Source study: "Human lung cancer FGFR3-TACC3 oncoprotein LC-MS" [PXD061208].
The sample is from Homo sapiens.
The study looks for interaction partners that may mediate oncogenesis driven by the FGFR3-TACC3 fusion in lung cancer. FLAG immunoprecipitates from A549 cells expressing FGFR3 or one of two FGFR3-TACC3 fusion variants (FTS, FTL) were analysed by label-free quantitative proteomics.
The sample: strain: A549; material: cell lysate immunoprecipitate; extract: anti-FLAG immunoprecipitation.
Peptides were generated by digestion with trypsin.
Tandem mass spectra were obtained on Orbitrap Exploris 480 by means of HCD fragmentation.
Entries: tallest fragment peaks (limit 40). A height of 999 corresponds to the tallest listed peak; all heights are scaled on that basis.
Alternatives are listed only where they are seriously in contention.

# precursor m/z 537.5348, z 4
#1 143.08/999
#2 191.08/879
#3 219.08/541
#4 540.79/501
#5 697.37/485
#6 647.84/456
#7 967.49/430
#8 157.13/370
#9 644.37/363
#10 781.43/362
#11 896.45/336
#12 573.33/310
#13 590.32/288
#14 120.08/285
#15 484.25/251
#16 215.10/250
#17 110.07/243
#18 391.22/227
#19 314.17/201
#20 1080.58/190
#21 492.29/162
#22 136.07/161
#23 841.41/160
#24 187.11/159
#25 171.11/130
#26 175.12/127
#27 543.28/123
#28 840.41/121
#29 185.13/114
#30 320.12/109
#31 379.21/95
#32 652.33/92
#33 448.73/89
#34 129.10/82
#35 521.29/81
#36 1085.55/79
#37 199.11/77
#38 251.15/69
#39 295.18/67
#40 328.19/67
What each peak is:
  110.07 immonium H
  120.08 immonium F
  129.10 y1-H2O+
  251.15 b2+
  295.18 b5++
  379.21 b3+
  492.29 b4+
  543.28 y9++
  1085.55 y9+
Rank 1: LHQLPFQPTPDELHFLSK
Chance of being right: 90%
Molecular formula: C101H151N25O27; Calculated mass: 2146.1211 Da; Matched intensity: 12%; Cleavages seen: 5 of 17; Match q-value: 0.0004; From protein: Microtubule-associated serine/threonine-protein kinase 3 (MAST3, O60307)
Another precursor seems to contribute: SMVDVLADHAGELVR (3+, m/z 537.94): y1+ 175.12, b2+ 219.08, y5+ 573.33, y6+ 644.37, y7+ 781.43, y8+ 896.45, y9+ 967.49, y10+ 1080.58